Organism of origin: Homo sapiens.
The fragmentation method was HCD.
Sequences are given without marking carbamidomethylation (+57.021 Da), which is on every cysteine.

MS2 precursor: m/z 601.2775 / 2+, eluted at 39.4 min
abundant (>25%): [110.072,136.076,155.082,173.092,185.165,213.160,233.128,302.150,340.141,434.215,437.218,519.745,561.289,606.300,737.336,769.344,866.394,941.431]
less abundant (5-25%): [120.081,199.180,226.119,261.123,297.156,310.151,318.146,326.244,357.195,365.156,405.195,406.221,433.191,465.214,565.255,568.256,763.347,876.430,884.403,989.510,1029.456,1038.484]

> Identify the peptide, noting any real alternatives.
YPGFMPQAHPG (secure)

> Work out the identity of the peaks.
606.30 is y6, 173.09 is y2, 302.15 is internal-PGF, 136.08 is immonium Y, 519.75 is y10(2+), 941.43 is y9, 434.22 is internal-PQAH, 155.08 is y2-H2O, 110.07 is immonium H, 233.13 is a2, 737.34 is y7, 437.22 is a4, 433.19 is internal-PGFM, 261.12 is b2, 310.15 is y3, 318.15 is b3, 297.16 is internal-PQA, 884.40 is y8, 226.12 is internal-PQ, 120.08 is immonium F, 465.21 is b4, 1029.46 is b9, 1038.48 is y10

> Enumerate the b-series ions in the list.
b2, b3, b4 and b9.

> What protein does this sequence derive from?
Transcription factor Gibbin (AHDC1, Q5TGY3), residues 1566 to 1576.

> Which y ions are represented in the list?
y2, y3, y6, y7, y8, y9 and y10.